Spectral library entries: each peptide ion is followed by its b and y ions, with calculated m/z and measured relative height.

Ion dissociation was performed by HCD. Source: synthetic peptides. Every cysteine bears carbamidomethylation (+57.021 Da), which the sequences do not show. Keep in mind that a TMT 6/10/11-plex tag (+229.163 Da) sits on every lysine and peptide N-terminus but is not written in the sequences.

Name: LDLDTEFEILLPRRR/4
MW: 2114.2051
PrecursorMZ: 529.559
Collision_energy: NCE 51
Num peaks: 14
175.119 35 y1
292.691 2 y4^2
331.220 1 y2
343.254 18 b1
349.233 2 y5^2
405.775 3 y6^2
458.281 100 b2
462.317 4 y7^2
526.838 3 y8^2
571.365 16 b3
600.372 1 y9^2
686.392 31 b4
787.440 2 b5
916.482 1 b6

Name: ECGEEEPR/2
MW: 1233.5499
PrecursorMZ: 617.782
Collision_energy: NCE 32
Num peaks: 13
175.119 8 y1
272.172 100 y2
359.213 8 b1
401.214 9 y3
519.243 3 b2
530.257 7 y4
576.265 2 b3
705.307 12 b4
716.321 4 y6
834.350 24 b5
876.352 7 y7
963.393 87 b6
1060.445 3 b7

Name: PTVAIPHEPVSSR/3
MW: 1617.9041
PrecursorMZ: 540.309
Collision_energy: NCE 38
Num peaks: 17
175.119 7 y1
262.151 1 y2
273.156 3 y5^2
349.183 4 y3
406.206 16 y7^2
428.271 8 b2
448.251 3 y4
454.733 18 y8^2
473.290 9 b7^2
527.339 30 b3
537.811 5 b8^2
545.304 96 y5
598.376 100 b4
674.347 28 y6
711.460 60 b5
811.406 13 y7
908.458 19 y8

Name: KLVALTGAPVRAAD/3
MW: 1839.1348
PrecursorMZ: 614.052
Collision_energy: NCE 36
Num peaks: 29
134.045 2 y1
205.082 3 y2
294.218 21 b1^2
314.674 6 y6^2
350.760 53 b2^2
400.294 100 b3^2
432.220 3 y4
435.812 97 b4^2
492.355 62 b5^2
531.289 2 y5
542.878 34 b6^2
571.389 42 b7^2
587.428 5 b1
606.908 72 b8^2
628.341 30 y6
655.434 2 b9^2
699.378 7 y7
700.512 3 b2
704.968 6 b10^2
756.400 34 y8
799.581 4 b3
857.448 39 y9
870.618 7 b4
970.532 17 y10
983.702 3 b5
1041.569 32 y11
1140.637 8 y12
1212.808 3 b8
1253.721 5 y13

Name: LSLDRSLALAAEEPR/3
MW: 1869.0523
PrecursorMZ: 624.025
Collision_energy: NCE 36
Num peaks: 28
175.119 19 y1
272.172 100 y2
343.254 9 b1
401.214 7 y3
407.753 10 b5^2
430.286 4 b2
451.269 3 b6^2
507.811 2 b7^2
530.257 3 y4
543.329 7 b8^2
599.871 12 b9^2
601.294 6 y5
606.838 18 y11^2
635.390 20 b10^2
658.397 16 b4
670.909 21 b11^2
672.331 14 y6
735.430 49 b12^2
764.410 7 y14^2
785.415 11 y7
799.951 58 b13^2
848.478 7 b14^2
969.536 6 y9
1056.568 8 y10
1085.652 2 b8
1198.736 2 b9
1269.773 1 b10
1440.781 1 y13

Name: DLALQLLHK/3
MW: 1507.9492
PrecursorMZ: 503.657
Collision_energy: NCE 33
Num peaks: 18
257.171 64 y2^2
313.713 17 y3^2
345.197 3 b1
370.255 7 y4^2
376.276 51 y1
434.284 1 y5^2
458.281 7 b2
513.335 100 y2
529.318 51 b3
567.348 4 b8^2
582.887 1 y8^2
626.419 29 y3
642.402 39 b4
739.503 11 y4
770.461 58 b5
867.561 2 y5
883.545 27 b6
996.629 9 b7

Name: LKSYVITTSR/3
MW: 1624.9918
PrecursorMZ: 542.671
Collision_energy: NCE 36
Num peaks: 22
175.119 54 y1
262.151 5 y2
343.254 16 b1
350.760 17 b2^2
363.199 6 y3
394.276 21 b3^2
464.246 18 y4
475.807 67 b4^2
525.342 100 b5^2
577.330 29 y5
581.884 61 b6^2
632.407 40 b7^2
642.380 35 y9^2
676.399 23 y6
682.931 10 b8^2
726.447 24 b9^2
787.544 1 b3
839.462 10 y7
926.494 23 y8
950.608 4 b4
1049.676 6 b5
1162.760 2 b6

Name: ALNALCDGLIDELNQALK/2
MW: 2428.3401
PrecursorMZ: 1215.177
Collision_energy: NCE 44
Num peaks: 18
301.207 89 b1
376.276 58 y1
414.291 46 b2
489.360 25 y2
528.334 100 b3
560.397 18 y3
599.371 71 b4
688.456 7 y4
712.456 38 b5
802.498 9 y5
872.486 11 b6
915.582 5 y6
987.513 28 b7
1044.535 32 b8
1157.619 12 b9
1159.652 4 y8
1385.730 8 b11
1442.842 3 y11

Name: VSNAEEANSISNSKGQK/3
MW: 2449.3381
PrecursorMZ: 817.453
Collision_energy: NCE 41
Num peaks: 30
329.239 100 b1
376.276 67 y1
416.271 41 b2
459.810 12 y4^2
503.326 26 y5^2
504.334 24 y2
530.314 58 b3
560.348 21 y6^2
561.356 82 y3
601.351 58 b4
603.864 35 y7^2
660.406 8 y8^2
703.922 10 y9^2
730.393 78 b5
760.943 7 y10^2
796.462 14 y11^2
859.436 63 b6
860.983 6 y12^2
918.614 13 y4
930.473 35 b7
961.023 5 y14^2
1005.646 14 y5
1044.516 24 b8
1061.561 12 y16^2
1119.689 11 y6
1131.548 23 b9
1206.721 24 y7
1244.632 6 b10
1319.805 6 y8
1520.880 5 y10

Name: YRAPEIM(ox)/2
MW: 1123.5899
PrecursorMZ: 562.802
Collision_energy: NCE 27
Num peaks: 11
166.053 57 y1
279.137 25 y2
393.234 4 b1
423.737 99 b5^2
480.279 100 b6^2
505.233 20 y4
549.335 10 b2
576.270 6 y5
620.372 12 b3
846.467 12 b5
959.551 11 b6

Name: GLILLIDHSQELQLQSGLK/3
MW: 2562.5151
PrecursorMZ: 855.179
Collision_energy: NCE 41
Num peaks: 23
287.192 16 b1
376.276 80 y1
400.276 43 b2
489.360 21 y2
513.360 74 b3
546.381 37 y3
552.853 34 b8^2
596.369 31 b9^2
626.444 100 b4
633.413 64 y4
660.398 19 b10^2
724.919 36 b11^2
739.528 79 b5
761.472 31 y5
781.461 10 b12^2
845.490 6 b13^2
852.612 30 b6
874.556 27 y6
967.639 84 b7
1002.615 7 y7
1104.698 5 b8
1115.699 5 y8
1191.730 4 b9

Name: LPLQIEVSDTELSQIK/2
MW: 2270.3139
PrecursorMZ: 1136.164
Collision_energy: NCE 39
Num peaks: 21
343.254 100 b1
376.276 59 y1
440.307 11 b2
489.360 25 y2
553.391 14 b3
617.418 15 y3
681.450 38 b4
704.450 29 y4
794.534 12 b5
817.534 16 y5
923.576 21 b6
946.577 6 y6
1022.645 9 b7
1047.625 20 y7
1109.677 4 b8
1162.652 7 y8
1224.704 8 b9
1249.684 21 y9
1348.752 13 y10
1454.794 4 b11
1477.795 12 y11